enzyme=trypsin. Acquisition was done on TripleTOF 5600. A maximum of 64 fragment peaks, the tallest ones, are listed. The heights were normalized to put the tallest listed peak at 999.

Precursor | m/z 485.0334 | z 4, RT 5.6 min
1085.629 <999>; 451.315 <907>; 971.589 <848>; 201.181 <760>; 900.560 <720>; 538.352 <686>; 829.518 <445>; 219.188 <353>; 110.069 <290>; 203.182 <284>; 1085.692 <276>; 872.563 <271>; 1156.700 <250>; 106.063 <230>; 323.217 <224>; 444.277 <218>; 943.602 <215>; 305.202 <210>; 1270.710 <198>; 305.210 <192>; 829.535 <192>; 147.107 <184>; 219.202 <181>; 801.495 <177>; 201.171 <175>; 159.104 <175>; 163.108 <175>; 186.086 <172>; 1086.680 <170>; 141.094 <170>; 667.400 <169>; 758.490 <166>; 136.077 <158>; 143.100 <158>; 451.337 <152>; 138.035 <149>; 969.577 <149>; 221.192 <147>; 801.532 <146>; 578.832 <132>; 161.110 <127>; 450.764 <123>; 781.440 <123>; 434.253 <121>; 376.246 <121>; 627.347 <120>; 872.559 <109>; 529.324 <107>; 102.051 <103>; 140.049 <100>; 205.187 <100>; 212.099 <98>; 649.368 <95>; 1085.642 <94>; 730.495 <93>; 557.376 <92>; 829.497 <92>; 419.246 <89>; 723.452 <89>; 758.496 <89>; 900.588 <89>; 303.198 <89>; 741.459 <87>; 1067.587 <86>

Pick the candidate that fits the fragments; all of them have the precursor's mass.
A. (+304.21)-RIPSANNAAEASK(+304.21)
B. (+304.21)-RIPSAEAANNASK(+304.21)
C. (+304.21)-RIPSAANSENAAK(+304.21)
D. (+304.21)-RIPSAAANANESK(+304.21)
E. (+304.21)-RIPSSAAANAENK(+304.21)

D: (+304.21)-RIPSAAANANESK(+304.21).

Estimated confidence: near certain
Peak labels: y1+ = 451.315 | b7+ = 971.589 | b6+ = 900.560 | y2+ = 538.352 | b5+ = 829.518 | a6+ = 872.563 | a7+ = 943.602 | b10+ = 1270.710 | y3+ = 667.400 | b4+ = 758.490 | a5+ = 801.532 | b9++ = 578.832 | y4+ = 781.440 | b10-NH3++ = 627.347 | b8+ = 1085.642 | a4+ = 730.495 | b2-NH3+ = 557.376 | b4-NH3+ = 741.459